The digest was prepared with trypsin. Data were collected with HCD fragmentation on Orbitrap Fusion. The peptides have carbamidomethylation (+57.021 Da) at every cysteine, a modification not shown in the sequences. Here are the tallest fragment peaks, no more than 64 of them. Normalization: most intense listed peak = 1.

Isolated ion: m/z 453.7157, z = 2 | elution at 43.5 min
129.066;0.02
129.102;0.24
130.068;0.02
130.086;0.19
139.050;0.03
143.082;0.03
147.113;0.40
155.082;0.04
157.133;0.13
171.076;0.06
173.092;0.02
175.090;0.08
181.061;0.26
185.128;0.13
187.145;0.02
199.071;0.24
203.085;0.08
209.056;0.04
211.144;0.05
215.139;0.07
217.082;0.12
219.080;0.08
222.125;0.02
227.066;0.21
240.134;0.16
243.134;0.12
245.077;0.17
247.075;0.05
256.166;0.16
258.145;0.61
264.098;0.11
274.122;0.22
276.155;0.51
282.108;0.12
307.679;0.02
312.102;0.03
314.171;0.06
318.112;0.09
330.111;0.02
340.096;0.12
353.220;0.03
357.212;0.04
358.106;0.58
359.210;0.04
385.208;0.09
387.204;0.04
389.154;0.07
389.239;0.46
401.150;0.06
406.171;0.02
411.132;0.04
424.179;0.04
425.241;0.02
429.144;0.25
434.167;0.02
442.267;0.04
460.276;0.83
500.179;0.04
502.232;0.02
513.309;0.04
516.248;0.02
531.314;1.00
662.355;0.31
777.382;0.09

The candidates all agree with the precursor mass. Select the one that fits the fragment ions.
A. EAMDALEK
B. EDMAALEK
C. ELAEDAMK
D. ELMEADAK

B, i.e. EDMAALEK. Count the b and y ions that match: 5 for A, 8 for B, 4 for C and 3 for D.

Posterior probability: 99%
Assigned peaks:
- 129.102: y1-H2O
- 130.086: y1-NH3
- 143.082: AA internal
- 147.113: y1
- 157.133: AL-CO internal
- 175.090: MA-CO internal
- 185.128: AL internal
- 203.085: MA internal
- 215.139: LE-CO internal
- 217.082: a2
- 219.080: DM-CO internal
- 227.066: b2-H2O
- 243.134: LE internal
- 245.077: b2
- 247.075: DM internal
- 256.166: AAL internal
- 258.145: y2-H2O
- 274.122: MAA internal
- 276.155: y2
- 314.171: ALE internal
- 318.112: DMA internal
- 358.106: b3-H2O
- 385.208: AALE internal
- 387.204: MAAL internal
- 389.239: y3
- 429.144: b4-H2O
- 442.267: y4-H2O
- 460.276: y4
- 500.179: b5-H2O
- 513.309: y5-H2O
- 531.314: y5
- 662.355: y6
- 777.382: y7